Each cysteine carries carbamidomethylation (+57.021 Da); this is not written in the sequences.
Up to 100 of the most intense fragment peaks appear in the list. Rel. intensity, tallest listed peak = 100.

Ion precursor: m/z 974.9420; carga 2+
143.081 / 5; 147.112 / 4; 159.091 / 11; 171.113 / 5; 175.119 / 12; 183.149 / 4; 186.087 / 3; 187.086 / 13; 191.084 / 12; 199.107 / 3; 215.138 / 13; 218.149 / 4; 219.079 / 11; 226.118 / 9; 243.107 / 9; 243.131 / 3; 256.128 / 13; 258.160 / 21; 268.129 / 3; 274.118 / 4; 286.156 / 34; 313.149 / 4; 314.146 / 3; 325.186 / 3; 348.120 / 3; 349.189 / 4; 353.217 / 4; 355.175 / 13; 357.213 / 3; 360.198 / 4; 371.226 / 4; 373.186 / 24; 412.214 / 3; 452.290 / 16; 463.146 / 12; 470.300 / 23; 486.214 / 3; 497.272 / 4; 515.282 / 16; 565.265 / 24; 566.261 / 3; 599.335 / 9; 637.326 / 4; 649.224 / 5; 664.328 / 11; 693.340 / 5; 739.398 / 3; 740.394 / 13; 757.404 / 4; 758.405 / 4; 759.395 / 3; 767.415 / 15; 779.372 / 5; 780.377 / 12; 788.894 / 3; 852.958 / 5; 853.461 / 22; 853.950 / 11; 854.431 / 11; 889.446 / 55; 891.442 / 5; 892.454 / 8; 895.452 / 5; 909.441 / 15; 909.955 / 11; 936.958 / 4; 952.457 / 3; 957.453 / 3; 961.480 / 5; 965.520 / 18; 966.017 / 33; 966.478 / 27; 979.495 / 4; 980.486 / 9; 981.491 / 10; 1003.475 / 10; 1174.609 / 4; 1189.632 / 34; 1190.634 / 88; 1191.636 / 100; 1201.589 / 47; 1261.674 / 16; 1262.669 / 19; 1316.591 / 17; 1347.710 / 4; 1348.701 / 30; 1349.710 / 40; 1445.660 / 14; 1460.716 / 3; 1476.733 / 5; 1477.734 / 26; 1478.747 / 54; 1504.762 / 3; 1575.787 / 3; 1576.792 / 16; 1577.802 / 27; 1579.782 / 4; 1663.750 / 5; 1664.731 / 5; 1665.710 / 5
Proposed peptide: VWSMEDPTNPQVSEMAK
Conf.: secure, 99%
Mods: none; Molecular formula: C83H129N21O29S2; Share of listed intensity explained: 25%; Cleavages seen: 12 of 16; Protein: Uncharacterized protein (NEMVEDRAFT_v1g83048, A7RJA6); Species: Nematostella vectensis; Precursor neutral mass: 1947.869 Da
Peak labels: 147.112 = y1 | 218.149 = y2 | 349.189 = y3 | 565.265 = y5 | 664.328 = y6 | 889.446 = y8 | 1003.475 = y9 | 1201.589 = y11 | 1316.591 = y12 | 1445.660 = y13 | 1663.750 = y15 | 286.156 = b2 | 373.186 = b3 | 355.175 = b3-H2O | 486.214 = b4-H2O | 258.160 = a2 | 313.149 = internal PTN | 325.186 = internal PQV | 348.120 = internal SME | 463.146 = internal SMED | 637.326 = internal PTNPQV | 159.091 = imm. W

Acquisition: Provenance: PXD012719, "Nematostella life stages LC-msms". The sample analysed here came from Nematostella vectensis. Proteolytic enzyme: trypsin. Instrument: Q Exactive (fragmentation by HCD).